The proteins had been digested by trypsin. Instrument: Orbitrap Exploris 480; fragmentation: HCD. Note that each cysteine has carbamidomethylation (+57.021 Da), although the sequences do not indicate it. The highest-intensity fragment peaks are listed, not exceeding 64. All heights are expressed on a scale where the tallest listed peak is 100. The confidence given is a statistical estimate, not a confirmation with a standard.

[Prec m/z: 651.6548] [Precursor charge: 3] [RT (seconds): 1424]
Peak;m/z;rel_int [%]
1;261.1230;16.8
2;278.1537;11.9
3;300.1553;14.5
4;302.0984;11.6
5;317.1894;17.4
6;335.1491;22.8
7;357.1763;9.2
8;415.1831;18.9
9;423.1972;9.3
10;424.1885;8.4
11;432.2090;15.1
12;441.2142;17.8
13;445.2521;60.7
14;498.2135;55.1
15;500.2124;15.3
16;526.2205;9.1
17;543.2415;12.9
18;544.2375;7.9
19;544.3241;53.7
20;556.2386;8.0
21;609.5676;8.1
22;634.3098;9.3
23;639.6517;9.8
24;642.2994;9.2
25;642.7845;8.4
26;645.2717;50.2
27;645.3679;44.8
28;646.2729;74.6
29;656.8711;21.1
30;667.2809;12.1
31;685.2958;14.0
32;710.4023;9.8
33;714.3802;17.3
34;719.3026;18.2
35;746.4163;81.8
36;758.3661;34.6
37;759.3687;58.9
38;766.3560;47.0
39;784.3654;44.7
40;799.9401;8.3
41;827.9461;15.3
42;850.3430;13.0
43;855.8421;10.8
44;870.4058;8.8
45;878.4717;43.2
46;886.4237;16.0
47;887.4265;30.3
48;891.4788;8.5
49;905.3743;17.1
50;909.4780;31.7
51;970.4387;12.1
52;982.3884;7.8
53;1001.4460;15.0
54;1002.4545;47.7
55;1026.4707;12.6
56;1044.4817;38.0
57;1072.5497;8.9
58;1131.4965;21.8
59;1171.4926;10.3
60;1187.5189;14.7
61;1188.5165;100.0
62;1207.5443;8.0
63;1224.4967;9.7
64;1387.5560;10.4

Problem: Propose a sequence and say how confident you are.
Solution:
* ESLMHSVPYYTTVQAAR (0.99)

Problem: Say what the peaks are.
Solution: 317.1894: y3, 445.2521: y4, 544.3241: y5, 645.3679: y6, 746.4163: y7, 909.4780: y8, 1072.5497: y9, 685.2958: b6, 784.3654: b7, 441.2142: b8++, 1044.4817: b9, 1207.5443: b10, 667.2809: b6-H2O, 766.3560: b7-H2O, 432.2090: b8-H2O++, 1026.4707: b9-H2O, 424.1885: int PYY
Likely interfering peptide: IGEDQLFYCR, charge 2, m/z 650.80; its peaks: 300.1553: b3, 335.1491: y2, 415.1831: b4, 498.2135: y3, 543.2415: b5, 758.3661: y5, 886.4237: y6, 1001.4460: y7, 1187.5189: y9